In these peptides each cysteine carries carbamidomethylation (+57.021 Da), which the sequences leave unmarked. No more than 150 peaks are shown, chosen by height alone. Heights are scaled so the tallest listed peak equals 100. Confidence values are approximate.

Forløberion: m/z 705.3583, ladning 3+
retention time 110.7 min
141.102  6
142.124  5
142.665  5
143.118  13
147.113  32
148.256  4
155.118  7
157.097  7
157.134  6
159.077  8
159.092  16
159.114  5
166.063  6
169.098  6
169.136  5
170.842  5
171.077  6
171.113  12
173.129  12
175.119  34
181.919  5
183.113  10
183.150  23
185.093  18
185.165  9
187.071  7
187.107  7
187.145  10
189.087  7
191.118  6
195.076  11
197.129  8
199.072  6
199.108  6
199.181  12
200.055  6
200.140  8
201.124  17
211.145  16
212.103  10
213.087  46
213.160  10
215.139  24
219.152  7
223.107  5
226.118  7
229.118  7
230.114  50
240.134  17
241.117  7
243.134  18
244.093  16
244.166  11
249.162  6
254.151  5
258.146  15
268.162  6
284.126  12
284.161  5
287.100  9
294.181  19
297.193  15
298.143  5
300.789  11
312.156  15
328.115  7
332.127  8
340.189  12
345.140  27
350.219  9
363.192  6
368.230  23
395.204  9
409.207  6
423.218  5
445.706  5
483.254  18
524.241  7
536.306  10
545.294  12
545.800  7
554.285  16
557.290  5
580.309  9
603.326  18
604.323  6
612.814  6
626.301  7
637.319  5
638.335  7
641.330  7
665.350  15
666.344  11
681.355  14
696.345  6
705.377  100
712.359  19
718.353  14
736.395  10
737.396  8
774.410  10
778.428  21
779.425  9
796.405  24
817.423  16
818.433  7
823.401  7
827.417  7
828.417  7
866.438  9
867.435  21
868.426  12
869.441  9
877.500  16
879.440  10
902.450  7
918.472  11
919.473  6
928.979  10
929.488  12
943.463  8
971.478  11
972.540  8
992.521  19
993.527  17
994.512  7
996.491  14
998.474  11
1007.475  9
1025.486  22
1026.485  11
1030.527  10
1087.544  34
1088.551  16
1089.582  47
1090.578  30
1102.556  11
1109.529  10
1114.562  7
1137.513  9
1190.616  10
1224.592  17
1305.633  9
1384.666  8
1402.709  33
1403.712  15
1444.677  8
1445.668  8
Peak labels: 230.11 [b_2], 1089.58 [y_9], 213.09 [b_2-NH3], 1402.71 [y_12], 147.11 [y_1], 1090.58 [y_9 M+1], 345.14 [b_3], 368.23 [internal-PAKA], 1025.49 [b_10], 778.43 [y_6], 294.18 [y_2], 712.36 [b_7], 992.52 [y_8], 993.53 [y_8 M+1], 554.29 [internal-PDVLE], 877.50 [y_7], 297.19 [internal-PAK], 1403.71 [y_12 M+1], 312.16 [b_6-H2O^2], 665.35 [y_5], 284.13 [internal-DPA], 545.29 [y_9^2], 1026.49 [b_10 M+1], 536.31 [y_4], 1190.62 [y_10], 212.10 [b_2-H2O], 779.43 [y_6 M+1], 580.31 [internal-PAKAPN[Deamidated]], 1007.48 [b_10-H2O], 545.80 [y_9^2 M+1], 641.33 [b_6], 328.12 [b_3-NH3], 423.22 [y_3]
Likeliest peptide: TQDPAKAPN[Deamidated]TPDVLEIEFK (prob. 95%)
Error: -2.3 ppm
Explained intensity: 33%
Backbone bonds with an ion: 14 of 18
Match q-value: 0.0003
Source protein: Argininosuccinate synthase (Ass1, P09034)
Position in protein: 210-228
Residues the ladder does not order: T1-Q2, P4-K6, P8-N9

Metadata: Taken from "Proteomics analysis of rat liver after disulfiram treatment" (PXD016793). The sample was taken from Rattus norvegicus. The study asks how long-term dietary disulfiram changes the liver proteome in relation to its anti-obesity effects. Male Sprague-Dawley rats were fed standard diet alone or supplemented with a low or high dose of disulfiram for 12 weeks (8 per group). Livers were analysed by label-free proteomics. Sample details: strain: Sprague-Dawley; material: liver; treatment: disulfiram; dose: 100 mg/kg body weight; medium: standard diet; time: 12 weeks. The digest was prepared with trypsin. How were the spectra acquired? On Q Exactive, using HCD.